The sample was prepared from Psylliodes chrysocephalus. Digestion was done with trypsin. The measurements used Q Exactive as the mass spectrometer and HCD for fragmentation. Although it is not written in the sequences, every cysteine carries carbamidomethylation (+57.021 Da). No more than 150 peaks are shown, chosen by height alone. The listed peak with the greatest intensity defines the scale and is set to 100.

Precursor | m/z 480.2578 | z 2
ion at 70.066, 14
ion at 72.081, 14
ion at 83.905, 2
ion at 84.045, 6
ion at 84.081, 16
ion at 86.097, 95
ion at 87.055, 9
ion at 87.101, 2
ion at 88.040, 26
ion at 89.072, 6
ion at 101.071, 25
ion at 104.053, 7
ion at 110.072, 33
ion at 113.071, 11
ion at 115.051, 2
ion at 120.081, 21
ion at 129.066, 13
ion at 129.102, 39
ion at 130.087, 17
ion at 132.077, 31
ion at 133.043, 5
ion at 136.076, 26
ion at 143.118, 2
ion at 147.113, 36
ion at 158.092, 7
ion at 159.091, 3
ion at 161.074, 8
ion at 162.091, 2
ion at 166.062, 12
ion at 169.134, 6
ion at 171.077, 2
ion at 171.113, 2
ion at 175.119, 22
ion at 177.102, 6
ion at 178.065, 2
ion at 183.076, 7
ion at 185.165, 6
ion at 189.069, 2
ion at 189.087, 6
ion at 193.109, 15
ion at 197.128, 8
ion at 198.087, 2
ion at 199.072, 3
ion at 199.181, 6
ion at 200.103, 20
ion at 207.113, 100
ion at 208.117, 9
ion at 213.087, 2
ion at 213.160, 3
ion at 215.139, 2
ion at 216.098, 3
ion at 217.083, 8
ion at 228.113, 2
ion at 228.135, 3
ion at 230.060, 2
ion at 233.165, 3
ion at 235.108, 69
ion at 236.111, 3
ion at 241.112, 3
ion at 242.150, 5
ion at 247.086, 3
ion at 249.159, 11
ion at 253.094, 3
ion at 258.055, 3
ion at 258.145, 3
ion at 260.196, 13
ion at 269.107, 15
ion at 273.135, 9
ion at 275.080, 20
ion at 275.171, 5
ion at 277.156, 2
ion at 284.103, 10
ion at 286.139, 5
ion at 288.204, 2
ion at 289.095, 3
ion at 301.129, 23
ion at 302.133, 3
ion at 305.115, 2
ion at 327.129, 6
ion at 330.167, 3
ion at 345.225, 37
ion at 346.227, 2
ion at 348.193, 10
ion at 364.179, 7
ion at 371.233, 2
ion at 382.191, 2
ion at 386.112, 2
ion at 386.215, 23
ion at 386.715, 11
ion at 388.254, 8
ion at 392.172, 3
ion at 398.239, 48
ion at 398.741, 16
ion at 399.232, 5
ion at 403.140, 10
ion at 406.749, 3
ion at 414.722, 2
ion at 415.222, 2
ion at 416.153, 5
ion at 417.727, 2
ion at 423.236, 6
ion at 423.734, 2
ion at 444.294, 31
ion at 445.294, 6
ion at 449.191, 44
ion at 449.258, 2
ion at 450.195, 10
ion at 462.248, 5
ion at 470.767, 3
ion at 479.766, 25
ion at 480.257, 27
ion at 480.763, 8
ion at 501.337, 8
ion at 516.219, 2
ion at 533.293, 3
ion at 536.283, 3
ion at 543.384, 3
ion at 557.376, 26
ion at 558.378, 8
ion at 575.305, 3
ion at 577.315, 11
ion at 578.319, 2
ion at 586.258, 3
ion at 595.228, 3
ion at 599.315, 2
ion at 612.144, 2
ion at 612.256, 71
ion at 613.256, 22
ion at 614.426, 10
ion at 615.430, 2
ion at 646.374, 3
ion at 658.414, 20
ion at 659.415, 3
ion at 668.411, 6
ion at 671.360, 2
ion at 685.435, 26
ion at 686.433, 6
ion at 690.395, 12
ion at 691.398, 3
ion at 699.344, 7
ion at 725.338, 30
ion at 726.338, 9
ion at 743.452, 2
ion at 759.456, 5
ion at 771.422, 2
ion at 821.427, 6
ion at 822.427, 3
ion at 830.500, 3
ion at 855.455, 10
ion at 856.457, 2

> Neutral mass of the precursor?
From (m/z − 1.00728) × 2 we get 958.501 Da.

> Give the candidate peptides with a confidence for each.
NCQLVGLR - secure

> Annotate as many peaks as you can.
y1	175.119
y2	288.204
y3	345.225
y4	444.294
y5	557.376
y6	685.435
y7++	423.236
b2	275.080
b3	403.140
b4	516.219
y1-NH3	158.092
y6-NH3	668.411
y7-NH3++	414.722
b2-NH3	258.055
b3-NH3	386.112
a1	87.055
a2	247.086
precursor++	480.257
QLVG internal	398.239
imm V	72.081
imm Q-NH3	84.045
imm L/I	86.097
imm Q	101.071
imm C(cam)	133.043
imm L/I isotope	87.101
y3 isotope	346.227
y7++ isotope	423.734
y4 isotope	445.294
precursor++ isotope	480.763
y5 isotope	558.378
y6 isotope	686.433
Looks chimeric with: SFIYGGCR (2+, m/z 480.22): b2 235.108, b3 348.193, y3 392.172, y4 449.191, y5 612.256, y6 725.338